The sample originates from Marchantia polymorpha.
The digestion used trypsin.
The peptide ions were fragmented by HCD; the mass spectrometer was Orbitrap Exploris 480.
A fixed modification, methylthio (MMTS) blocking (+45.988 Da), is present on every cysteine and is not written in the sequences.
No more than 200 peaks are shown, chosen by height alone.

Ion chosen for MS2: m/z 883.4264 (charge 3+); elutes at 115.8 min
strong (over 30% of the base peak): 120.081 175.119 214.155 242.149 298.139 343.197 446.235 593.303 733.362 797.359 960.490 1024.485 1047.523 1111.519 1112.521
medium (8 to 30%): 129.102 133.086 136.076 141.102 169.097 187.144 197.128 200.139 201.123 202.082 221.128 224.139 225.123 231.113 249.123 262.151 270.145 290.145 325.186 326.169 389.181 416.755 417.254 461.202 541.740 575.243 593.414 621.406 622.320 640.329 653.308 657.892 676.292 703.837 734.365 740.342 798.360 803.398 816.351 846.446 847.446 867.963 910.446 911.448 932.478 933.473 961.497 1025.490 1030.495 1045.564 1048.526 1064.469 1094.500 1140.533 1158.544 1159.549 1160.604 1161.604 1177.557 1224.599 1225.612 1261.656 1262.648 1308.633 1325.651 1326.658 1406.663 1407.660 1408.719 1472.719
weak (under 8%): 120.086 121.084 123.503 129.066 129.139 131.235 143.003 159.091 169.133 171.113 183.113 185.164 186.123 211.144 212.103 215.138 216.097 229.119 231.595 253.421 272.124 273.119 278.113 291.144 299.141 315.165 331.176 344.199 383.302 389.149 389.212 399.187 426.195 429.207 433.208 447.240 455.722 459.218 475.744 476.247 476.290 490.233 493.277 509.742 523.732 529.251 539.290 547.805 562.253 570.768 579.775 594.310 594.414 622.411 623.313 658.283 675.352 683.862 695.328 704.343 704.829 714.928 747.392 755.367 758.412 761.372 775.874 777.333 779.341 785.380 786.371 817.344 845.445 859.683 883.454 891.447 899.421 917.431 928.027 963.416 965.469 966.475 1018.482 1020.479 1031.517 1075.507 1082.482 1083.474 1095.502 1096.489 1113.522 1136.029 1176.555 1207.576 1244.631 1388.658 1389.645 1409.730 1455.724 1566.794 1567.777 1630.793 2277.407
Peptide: QLTPAEYNTGTFTLSNLGM[Oxidation]FGVDR (secure)
Modifications: oxidation on M19
Elemental formula: C116H178N30O39S
Error: -0.5 ppm
Share of listed intensity explained: 73%
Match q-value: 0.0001
Precursor neutral mass: 2647.257 Da
Residues the ladder does not order: Q1-L2, P4-E6
Peak labels: 175.119 -> y1 +R, 290.145 -> y2 +D, 389.212 -> y3 +V, 446.235 -> y4 +G, 593.303 -> y5 +F, 740.342 -> y6 +M[Oxidation], 797.359 -> y7 +G, 399.187 -> y7^2, 910.446 -> y8 +L, 455.722 -> y8^2, 1024.485 -> y9 +N, 1111.519 -> y10 +S, 1224.599 -> y11 +L, 1325.651 -> y12 +T, 1472.719 -> y13 +F, 1630.793 -> y15 +GT, 242.149 -> b2 +QL, 343.197 -> b3 +T, 640.329 -> b6 +PAE, 803.398 -> b7 +Y, 917.431 -> b8 +N, 1018.482 -> b9 +T, 1075.507 -> b10 +G, 1176.555 -> b11 +T, 273.119 -> y2-NH3, 429.207 -> y4-NH3, 733.362 -> y7-CH4SO, 779.341 -> y7-H2O, 846.446 -> y8-CH4SO, 960.490 -> y9-CH4SO, 1047.523 -> y10-CH4SO, 1094.500 -> y10-NH3, 1160.604 -> y11-CH4SO, 1207.576 -> y11-NH3, 1261.656 -> y12-CH4SO, 1308.633 -> y12-NH3, 1408.719 -> y13-CH4SO, 1566.794 -> y15-CH4SO, 224.139 -> b2-H2O, 225.123 -> b2-NH3, 325.186 -> b3-H2O, 326.169 -> b3-NH3, 493.277 -> b5-H2O, 622.320 -> b6-H2O, 785.380 -> b7-H2O, 786.371 -> b7-NH3, 899.421 -> b8-H2O, 1158.544 -> b11-H2O, 1406.663 -> b13-H2O, 214.155 -> a2, 141.102 -> int PA-CO, 169.097 -> int PA, 171.113 -> int LG, 183.113 -> int LS-H2O, 187.144 -> int LT-CO, 197.128 -> int LT-H2O, 201.123 -> int LS, 202.082 -> int SN, 215.138 -> int LT, 216.097 -> int NT, 221.128 -> int TF-CO, 231.113 -> int TF-H2O, 249.123 -> int TF, 270.145 -> int TPA, 272.124 -> int GVD, 278.113 -> int YN, 298.139 -> int PAE, 315.165 -> int LSN, 461.202 -> int PAEY, 575.243 -> int PAEYN, 676.292 -> int PAEYNT, 120.081 -> immonium F, 136.076 -> immonium Y, 121.084 -> immonium F iso1, 299.141 -> int PAE iso1, 344.199 -> b3 iso1, 447.240 -> y4 iso1, 594.310 -> y5 iso1, 734.365 -> y7-CH4SO iso1, 798.360 -> y7 iso1, 847.446 -> y8-CH4SO iso1, 911.448 -> y8 iso1, 961.497 -> y9-CH4SO iso1, 1025.490 -> y9 iso1, 1048.526 -> y10-CH4SO iso1, 1095.502 -> y10-NH3 iso1, 1112.521 -> y10 iso1, 1113.522 -> y10 iso2, 1159.549 -> b11-H2O iso1, 1161.604 -> y11-CH4SO iso1, 1225.612 -> y11 iso1, 1326.658 -> y12 iso1, 1407.660 -> b13-H2O iso1, 1409.730 -> y13-CH4SO iso1